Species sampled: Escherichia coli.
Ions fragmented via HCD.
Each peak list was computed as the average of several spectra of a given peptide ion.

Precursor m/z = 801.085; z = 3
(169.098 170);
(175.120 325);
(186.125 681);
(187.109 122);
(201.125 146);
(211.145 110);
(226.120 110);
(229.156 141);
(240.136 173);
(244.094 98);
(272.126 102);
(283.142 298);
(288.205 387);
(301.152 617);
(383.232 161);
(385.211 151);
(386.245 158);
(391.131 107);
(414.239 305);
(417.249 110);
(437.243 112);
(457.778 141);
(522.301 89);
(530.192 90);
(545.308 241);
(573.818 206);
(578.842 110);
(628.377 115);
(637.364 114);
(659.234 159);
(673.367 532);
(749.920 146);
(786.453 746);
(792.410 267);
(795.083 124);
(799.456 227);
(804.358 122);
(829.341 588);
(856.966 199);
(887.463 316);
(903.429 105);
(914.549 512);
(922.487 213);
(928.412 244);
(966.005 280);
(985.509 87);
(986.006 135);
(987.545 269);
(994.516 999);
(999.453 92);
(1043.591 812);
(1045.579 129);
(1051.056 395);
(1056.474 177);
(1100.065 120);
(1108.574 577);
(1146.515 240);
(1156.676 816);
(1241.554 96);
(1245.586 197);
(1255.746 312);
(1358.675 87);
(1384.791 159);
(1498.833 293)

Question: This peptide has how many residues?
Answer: Number of residues: 21.

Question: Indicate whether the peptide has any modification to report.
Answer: No.

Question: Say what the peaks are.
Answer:
175.120,y1 +R
288.205,y2 +I
417.249,y3 +E
545.308,y4 +Q
673.367,y5 +Q
786.453,y6 +L
914.549,y7 +K
457.778,y7^2
1043.591,y8 +E
522.301,y8^2
1156.676,y9 +I
578.842,y9^2
1255.746,y10 +V
628.377,y10^2
1384.791,y11 +E
1498.833,y12 +N
749.920,y12^2
799.456,y13^2 +V
856.966,y14^2 +D
922.487,y15^2 +M
966.005,y16^2 +S
994.516,y17^2 +G
1051.056,y18^2 +L
1108.574,y19^2 +D
186.125,b2 +GK
301.152,b3 +D
414.239,b4 +L
804.358,b8
903.429,b9 +V
1146.515,b11 +NE
1245.586,b12 +V
1358.675,b13 +I
985.509,y17-H2O^2
986.006,y17-NH3^2
1100.065,y19-NH3^2
169.098,b2-NH3
283.142,b3-H2O
386.245,a4
795.083,precursor-H2O^3
244.094,int. NE
391.131,int. GSMD

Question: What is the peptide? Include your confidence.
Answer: GKDLGSMDVNEVIEKLQQEIR
Confidence: high